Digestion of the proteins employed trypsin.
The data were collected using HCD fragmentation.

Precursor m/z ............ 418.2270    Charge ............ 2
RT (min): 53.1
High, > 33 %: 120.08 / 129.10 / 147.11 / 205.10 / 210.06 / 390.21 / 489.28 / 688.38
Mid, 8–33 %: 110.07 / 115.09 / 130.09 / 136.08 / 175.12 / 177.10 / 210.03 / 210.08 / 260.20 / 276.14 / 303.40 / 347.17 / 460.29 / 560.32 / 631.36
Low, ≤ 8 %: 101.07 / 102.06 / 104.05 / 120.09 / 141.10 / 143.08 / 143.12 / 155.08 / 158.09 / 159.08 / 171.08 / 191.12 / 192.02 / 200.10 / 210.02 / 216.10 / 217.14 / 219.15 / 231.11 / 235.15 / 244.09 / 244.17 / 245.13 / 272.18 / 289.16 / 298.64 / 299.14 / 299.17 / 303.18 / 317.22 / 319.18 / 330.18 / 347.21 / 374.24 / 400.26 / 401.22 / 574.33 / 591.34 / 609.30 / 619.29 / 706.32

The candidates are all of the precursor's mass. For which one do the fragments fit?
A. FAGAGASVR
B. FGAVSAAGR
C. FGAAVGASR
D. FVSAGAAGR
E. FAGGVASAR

Option C. b and y ions matched in the spectrum: 6 for A, 7 for B, 9 for C, 3 for D and 4 for E.

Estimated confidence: 0.99
Annotated peaks: immonium F 120.08 | y8 688.38 | y4 390.21 | b2 205.10 | y5 489.28 | b3 276.14 | y6 560.32 | y7 631.36 | y1 175.12 | a2 177.10 | b4 347.17 | internal AA-CO 115.09 | internal GAA 200.10 | internal AA 143.08 | y2-NH3 245.13 | a4 319.18 | internal GAS 216.10 | internal AS 159.08 | y1-NH3 158.09 | internal GAAV 299.17